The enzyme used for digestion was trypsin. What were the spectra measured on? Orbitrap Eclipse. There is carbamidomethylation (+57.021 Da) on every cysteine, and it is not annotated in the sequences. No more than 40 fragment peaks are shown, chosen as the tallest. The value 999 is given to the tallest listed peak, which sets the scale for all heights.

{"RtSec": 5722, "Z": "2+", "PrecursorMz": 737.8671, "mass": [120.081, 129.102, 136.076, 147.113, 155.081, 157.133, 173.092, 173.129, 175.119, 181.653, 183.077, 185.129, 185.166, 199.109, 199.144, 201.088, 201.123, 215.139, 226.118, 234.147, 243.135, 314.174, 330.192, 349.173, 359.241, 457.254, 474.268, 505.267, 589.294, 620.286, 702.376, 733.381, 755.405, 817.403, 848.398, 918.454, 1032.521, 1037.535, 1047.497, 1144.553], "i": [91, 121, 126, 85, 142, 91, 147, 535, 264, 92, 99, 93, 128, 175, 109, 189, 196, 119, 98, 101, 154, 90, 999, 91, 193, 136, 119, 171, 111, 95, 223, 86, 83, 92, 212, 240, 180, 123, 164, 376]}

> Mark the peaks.
147.11  y1 +K
234.15  y2 +S
349.17  y3 +D
505.27  y5 +GV
620.29  y6 +D
733.38  y7 +L
848.40  y8 +D
1032.52  y10 +AI
201.09  b2 +EA
314.17  b3 +L
129.10  y1-H2O
1144.55  y11-NH3
183.08  b2-H2O
173.09  a2

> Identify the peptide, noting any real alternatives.
EALEAIDLDGVDSK (prob. 0.99)